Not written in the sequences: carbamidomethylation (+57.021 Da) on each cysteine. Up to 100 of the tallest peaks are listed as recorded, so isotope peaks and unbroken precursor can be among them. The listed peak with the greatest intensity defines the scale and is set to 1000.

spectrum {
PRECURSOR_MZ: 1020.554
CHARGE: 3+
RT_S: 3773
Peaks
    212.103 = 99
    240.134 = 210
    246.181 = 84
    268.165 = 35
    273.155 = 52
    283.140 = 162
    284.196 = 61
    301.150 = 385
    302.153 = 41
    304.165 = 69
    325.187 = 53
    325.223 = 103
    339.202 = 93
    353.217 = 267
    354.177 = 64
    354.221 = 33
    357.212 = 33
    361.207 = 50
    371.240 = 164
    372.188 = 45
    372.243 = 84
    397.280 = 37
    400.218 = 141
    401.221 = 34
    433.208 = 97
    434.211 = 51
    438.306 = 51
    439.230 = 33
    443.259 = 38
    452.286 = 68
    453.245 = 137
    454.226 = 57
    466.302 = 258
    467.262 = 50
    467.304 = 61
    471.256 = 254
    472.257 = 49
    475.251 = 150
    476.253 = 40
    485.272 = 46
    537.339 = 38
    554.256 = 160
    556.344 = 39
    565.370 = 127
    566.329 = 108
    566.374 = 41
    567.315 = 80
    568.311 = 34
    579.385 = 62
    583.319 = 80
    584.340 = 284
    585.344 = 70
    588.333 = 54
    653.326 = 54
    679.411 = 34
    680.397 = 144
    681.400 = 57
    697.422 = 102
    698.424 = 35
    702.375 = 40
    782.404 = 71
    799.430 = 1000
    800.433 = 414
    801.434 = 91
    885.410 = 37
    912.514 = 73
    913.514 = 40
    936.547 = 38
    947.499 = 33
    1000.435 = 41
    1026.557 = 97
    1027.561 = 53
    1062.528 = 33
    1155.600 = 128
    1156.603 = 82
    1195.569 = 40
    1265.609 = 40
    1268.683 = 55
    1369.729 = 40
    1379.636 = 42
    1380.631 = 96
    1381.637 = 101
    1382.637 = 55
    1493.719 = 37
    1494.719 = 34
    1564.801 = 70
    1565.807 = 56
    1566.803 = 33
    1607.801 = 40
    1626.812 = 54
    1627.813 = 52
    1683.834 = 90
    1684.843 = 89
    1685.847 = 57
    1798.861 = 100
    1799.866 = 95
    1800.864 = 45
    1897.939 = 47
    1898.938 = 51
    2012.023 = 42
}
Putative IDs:
#1 NSVVAIIPAAILVDGPCTIENIPNINDVK, probability 99%
Backbone bonds with an ion: 21 of 28
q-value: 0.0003
Organism: Acetivibrio thermocellus
Neutral mass: 3058.640 Da
Matched peaks: 246.181: y2; 361.207: y3; 475.251: y4; 588.333: y5; 702.375: y6; 799.430: y7; 912.514: y8; 1026.557: y9; 1155.600: y10; 1268.683: y11; 1369.729: y12; 1626.812: y14; 1683.834: y15; 1798.861: y16; 1897.939: y17; 301.150: b3; 400.218: b4; 471.256: b5; 584.340: b6; 697.422: b7; 936.547: b10; 782.404: y7-NH3; 283.140: b3-H2O; 453.245: b5-H2O; 454.226: b5-NH3; 566.329: b6-H2O; 567.315: b6-NH3; 679.411: b7-H2O; 680.397: b7-NH3; 273.155: a3; 443.259: a5; 556.344: a6; 212.103: int PN; 240.134: int PAA; 284.196: int VAI; 325.187: int NIP; 353.217: int IPAA; 357.212: int SVVA; 397.280: int VAII; 439.230: int NIPN; 466.302: int PAAIL; 554.256: int PNIND; 565.370: int PAAILV; 653.326: int PNINDV; 302.153: b3+i; 354.221: int IPAA+i; 401.221: b4+i; 467.304: int PAAIL+i; 472.257: b5+i; 476.253: y4+i; 566.374: int PAAILV+i; 585.344: b6+i; 681.400: b7-NH3+i; 698.424: b7+i; 800.433: y7+i; 801.434: y7+2i; 913.514: y8+i; 1027.561: y9+i; 1156.603: y10+i; 1627.813: y14+i; 1684.843: y15+i; 1685.847: y15+2i; 1799.866: y16+i; 1800.864: y16+2i; 1898.938: y17+i

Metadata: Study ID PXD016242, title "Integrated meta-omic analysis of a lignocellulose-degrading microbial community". Peptides were generated by digestion with trypsin. Instrument used: Q Exactive. Fragmentation used: HCD.